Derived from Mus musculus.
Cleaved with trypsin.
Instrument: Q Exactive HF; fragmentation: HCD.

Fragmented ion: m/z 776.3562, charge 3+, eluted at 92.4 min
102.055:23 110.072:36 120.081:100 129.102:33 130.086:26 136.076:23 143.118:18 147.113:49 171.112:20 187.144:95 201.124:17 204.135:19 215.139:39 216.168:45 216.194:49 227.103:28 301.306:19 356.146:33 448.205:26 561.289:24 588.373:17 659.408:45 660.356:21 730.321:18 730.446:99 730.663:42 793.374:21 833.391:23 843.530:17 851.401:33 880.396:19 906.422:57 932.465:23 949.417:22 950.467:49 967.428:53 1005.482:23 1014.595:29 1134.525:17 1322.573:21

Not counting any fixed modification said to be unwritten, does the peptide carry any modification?
No, nothing to report.

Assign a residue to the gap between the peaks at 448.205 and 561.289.
It works out to 113.084, which fits leucine or isoleucine (L/I) (residue mass 113.084).

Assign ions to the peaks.
147.113  y1 +K
204.135  y2 +G
448.205  y4 +DE
561.289  y5 +I
660.356  y6 +V
906.422  y8 +MD
1005.482  y9 +V
1134.525  y10 +E
793.374  b7
880.396  b8 +S
967.428  b9 +S
1322.573  b12 +PEE
129.102  y1-18
130.086  y1-17
949.417  b9-18
356.146  int(PEE)
102.055  E immonium
120.081  F immonium

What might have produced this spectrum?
{"GCTERFVSSPEEVMDVIDEGK": "near certain"}
Probable co-eluting peptide: EQASHLGGAVFSGAGNIAAATGLVK (3+), giving y6 588.373, y7 659.408, y8 730.446, y9 843.530, b9 851.401, b10 950.467, y11 1014.595